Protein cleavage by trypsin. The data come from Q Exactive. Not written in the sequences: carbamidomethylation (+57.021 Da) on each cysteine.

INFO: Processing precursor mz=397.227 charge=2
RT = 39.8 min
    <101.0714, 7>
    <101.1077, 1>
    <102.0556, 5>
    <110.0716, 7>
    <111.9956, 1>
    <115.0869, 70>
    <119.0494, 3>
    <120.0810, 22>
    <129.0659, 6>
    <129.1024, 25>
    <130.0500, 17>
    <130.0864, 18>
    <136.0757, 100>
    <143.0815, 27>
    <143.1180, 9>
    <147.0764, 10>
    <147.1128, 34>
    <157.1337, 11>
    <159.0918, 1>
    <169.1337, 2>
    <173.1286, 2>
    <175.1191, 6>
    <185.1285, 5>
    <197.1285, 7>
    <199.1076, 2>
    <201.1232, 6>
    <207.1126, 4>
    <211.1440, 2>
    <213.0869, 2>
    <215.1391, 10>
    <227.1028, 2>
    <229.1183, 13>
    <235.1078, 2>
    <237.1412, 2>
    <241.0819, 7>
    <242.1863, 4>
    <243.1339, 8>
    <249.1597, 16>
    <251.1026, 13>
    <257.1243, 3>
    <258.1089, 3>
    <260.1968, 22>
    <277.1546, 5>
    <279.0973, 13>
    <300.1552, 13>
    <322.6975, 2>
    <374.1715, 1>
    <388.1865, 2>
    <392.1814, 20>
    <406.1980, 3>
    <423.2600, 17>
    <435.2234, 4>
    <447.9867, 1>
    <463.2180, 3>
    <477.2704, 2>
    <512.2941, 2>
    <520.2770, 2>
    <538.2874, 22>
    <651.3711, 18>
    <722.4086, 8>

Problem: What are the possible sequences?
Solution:
1. AALDYLK - near certain, 99%

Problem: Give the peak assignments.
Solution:
| m/z | ion |
|---|---|
| 101.1077 | imm K |
| 115.0869 | a2+ |
| 129.1024 | y1-H2O+ |
| 130.0864 | y1-NH3+ |
| 136.0757 | imm Y |
| 143.0815 | b2+ |
| 147.1128 | y1+ |
| 157.1337 | internal AL-CO |
| 185.1285 | internal AL |
| 201.1232 | internal LD-CO |
| 229.1183 | internal LD |
| 242.1863 | y2-H2O+ |
| 249.1597 | internal YL-CO |
| 251.1026 | internal DY-CO |
| 260.1968 | y2+ |
| 277.1546 | internal YL |
| 279.0973 | internal DY |
| 300.1552 | internal ALD |
| 392.1814 | internal LDY |
| 423.2600 | y3+ |
| 463.2180 | internal ALDY |
| 520.2770 | y4-H2O+ |
| 538.2874 | y4+ |
| 651.3711 | y5+ |
| 722.4086 | y6+ |

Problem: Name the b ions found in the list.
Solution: b2.